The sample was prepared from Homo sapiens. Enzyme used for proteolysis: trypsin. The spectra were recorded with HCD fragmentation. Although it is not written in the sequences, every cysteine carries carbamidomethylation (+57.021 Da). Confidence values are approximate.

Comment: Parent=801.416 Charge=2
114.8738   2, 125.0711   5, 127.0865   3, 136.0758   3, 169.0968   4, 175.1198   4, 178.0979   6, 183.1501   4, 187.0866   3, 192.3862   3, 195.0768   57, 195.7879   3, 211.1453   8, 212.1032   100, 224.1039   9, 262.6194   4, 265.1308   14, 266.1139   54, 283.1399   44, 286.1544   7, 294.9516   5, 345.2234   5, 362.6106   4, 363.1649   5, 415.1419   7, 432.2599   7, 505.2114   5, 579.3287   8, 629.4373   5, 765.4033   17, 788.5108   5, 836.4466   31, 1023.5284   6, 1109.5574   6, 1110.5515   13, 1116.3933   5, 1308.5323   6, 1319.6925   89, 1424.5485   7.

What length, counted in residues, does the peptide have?
14 residues long.

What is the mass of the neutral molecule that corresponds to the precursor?
By the relation M = (m/z − 1.00728) × 2, M is 1600.817 Da.

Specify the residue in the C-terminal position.
Arginine, R.

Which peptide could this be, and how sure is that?
NPAPLSWAWFGTVR
How sure: 99%

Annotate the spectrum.
169.0968: PA internal; 175.1198: y1+; 183.1501: PL-CO internal; 195.0768: b2-NH3+; 211.1453: PL internal; 212.1032: b2+; 265.1308: b3-H2O+; 266.1139: b3-NH3+; 283.1399: b3+; 363.1649: b4-NH3+; 432.2599: y4+; 579.3287: y5+; 765.4033: y6+; 836.4466: y7+; 1109.5574: y9+; 1319.6925: y11+

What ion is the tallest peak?
m/z 212.1032 is identified as b2+, representing the first 2 residues (NP), charge 1+.

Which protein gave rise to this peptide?
Mediator of RNA polymerase II transcription subunit 12-like protein (MED12L, Q86YW9), residues 1682 to 1695.